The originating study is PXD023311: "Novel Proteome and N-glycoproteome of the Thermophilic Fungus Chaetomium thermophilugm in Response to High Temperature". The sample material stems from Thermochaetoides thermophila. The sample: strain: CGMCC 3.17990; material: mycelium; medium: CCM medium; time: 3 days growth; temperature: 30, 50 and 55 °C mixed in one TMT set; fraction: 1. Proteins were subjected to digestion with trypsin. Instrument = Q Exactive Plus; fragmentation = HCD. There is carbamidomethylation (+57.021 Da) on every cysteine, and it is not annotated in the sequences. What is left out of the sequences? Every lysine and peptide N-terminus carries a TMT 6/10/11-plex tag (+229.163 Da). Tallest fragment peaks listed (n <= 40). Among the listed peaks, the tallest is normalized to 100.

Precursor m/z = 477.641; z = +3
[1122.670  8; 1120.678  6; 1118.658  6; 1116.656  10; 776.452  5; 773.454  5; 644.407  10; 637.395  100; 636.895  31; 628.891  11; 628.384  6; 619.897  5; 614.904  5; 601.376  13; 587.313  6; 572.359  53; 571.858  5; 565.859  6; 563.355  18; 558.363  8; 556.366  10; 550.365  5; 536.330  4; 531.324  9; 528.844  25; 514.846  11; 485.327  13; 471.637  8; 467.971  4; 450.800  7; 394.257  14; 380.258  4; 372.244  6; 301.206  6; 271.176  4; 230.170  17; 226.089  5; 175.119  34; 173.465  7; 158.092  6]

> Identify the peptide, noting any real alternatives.
AKELGVSIR
ID confidence: 0.99
Runners-up: -

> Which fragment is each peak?
y1-NH3 158.09, y1 175.12, intact tag 230.17, y2-NH3 271.18, b1 301.21, b3++ 394.26, b4++ 450.80, precursor-H2O+++ 471.64, b6++ 528.84, y5 531.32, b7-H2O++ 563.36, y8++ 565.86, b7++ 572.36, b8-H2O++ 619.90, y6 644.41, y7 773.45

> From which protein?
NmrA-like domain-containing protein (CTHT_0072310, G0SFV9, Chaetomium thermophilum), residues 100 to 108.

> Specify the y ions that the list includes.
y1, y5, y6, y7 and y8.

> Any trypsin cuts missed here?
1 missed, following K2.

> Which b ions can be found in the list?
b1, b3, b4, b6 and b7.